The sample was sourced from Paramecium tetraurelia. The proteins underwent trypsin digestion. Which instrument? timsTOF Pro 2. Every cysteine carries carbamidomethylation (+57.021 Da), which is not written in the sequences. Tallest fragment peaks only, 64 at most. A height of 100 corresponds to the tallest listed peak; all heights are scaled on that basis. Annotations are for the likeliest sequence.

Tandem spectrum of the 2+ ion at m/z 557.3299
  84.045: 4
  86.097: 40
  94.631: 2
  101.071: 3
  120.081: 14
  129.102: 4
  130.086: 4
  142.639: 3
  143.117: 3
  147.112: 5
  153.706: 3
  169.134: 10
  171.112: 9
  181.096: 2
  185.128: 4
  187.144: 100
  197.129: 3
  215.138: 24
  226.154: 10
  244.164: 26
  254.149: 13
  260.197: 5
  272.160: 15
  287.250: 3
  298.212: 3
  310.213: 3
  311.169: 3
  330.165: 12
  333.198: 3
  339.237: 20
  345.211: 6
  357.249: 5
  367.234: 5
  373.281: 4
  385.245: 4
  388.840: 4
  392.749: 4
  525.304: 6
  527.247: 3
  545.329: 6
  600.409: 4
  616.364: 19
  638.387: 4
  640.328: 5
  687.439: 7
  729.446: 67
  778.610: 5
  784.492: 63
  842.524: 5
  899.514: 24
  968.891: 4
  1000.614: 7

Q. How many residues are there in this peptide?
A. Number of residues: 11.

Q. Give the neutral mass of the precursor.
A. That works out to 1112.645 Da: (m/z − 1.00728) × 2.

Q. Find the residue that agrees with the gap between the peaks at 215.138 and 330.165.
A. The match is aspartate (D): gap 115.027, residue mass 115.027.

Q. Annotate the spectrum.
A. 187.144 -> a2, 784.492 -> y8, 86.097 -> immonium L/I, 215.138 -> b2, 899.514 -> y9, 330.165 -> b3, 171.112 -> int GL, 687.439 -> y7, 525.304 -> int PSGGLI, 147.112 -> y1, 260.197 -> y2, 600.409 -> y6, 130.086 -> y1-NH3, 392.749 -> y8++, 373.281 -> y3, 129.102 -> y1-H2O, 143.117 -> int GL-CO, 197.129 -> b2-H2O

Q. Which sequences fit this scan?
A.
1. TLDPSGGLILK (0.99)